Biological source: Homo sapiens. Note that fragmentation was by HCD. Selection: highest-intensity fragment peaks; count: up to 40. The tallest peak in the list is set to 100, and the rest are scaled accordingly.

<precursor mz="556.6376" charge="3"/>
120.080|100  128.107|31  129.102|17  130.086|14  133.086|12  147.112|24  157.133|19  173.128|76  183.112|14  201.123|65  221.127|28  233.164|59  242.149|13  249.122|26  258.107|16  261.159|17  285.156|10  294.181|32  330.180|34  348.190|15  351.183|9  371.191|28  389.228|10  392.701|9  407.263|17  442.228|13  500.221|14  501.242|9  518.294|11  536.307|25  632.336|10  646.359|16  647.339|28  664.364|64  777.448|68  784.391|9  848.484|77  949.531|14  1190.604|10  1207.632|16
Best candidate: VTFIGNSTAIQELFK
Confidence: 0.99
PTMs: none | Formula: C77H122N18O23 | Precursor mass error: -1.2 ppm | Bond coverage: 13 of 14 | Protein match: Tubulin beta chain (TUBB, P07437) | Residues: 365-379 | Stretches of unproven order: V1-T2
Fragment matches: 120.080 -> imm. F; 848.484 -> y7; 173.128 -> a2; 777.448 -> y6; 201.123 -> b2; 664.364 -> y5; 233.164 -> internal FI-CO; 330.180 -> b3-H2O; 294.181 -> y2; 647.339 -> y5-NH3; 221.127 -> internal TF-CO; 371.191 -> internal IQE; 249.122 -> internal TF; 536.307 -> y4; 147.112 -> y1; 407.263 -> y3; 129.102 -> y1-H2O; 261.159 -> internal FI; 646.359 -> y5-H2O; 1207.632 -> y11; 258.107 -> internal QE; 348.190 -> b3; 949.531 -> y8; 130.086 -> y1-NH3; 183.112 -> b2-H2O; 442.228 -> internal AIQE; 242.149 -> internal IQ; 518.294 -> b5; 632.336 -> b6; 285.156 -> internal IGN; 389.228 -> y6^2+; 1190.604 -> y11-NH3